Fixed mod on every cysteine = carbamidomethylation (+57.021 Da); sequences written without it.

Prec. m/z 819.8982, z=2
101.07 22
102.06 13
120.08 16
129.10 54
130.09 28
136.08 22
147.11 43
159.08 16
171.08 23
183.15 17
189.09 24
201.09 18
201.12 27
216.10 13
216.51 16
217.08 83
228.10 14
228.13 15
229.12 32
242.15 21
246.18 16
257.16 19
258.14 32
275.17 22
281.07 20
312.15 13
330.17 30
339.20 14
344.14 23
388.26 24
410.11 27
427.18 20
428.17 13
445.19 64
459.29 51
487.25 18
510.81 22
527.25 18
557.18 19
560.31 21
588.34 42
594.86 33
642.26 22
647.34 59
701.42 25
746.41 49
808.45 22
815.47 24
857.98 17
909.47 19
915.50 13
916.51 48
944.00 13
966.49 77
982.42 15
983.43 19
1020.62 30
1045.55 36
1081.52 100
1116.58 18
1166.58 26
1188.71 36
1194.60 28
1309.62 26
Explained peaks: 147.11 -> y1 | 246.18 -> y2 | 560.31 -> y5 | 647.34 -> y6 | 746.41 -> y7 | 909.47 -> y8 | 966.49 -> y9 | 1081.52 -> y10 | 1194.60 -> y11 | 1309.62 -> y12 | 217.08 -> b2 | 330.17 -> b3 | 445.19 -> b4 | 129.10 -> y1-H2O | 130.09 -> y1-NH3 | 312.15 -> b3-H2O | 427.18 -> b4-H2O | 189.09 -> a2 | 201.12 -> internal DL-CO | 229.12 -> internal DL | 344.14 -> internal DLD | 101.07 -> imm(Q) | 102.06 -> imm(E) | 136.08 -> imm(Y)
Potential peptides: {"TDLDLDGYVSGQEVK": 0.99}
Mods: none
Chemical formula: C70H111N17O28
Calculated mass: 1637.7784 Da
Precursor error: +2.1 ppm
Explained intensity: 50%
Protein match: Epidermal growth factor receptor substrate 15-like 1 (EPS15L1, Q9UBC2)
Location: 286-300
Protein's organism: Homo sapiens
Observed mass: 1637.782 Da

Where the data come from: The material is from Homo sapiens. Recorded for this sample: material: brain tissue; clinical group: idiopathic Parkinson's disease. Protein cleavage by trypsin. MS instrument: Q Exactive HF | fragmentation: HCD.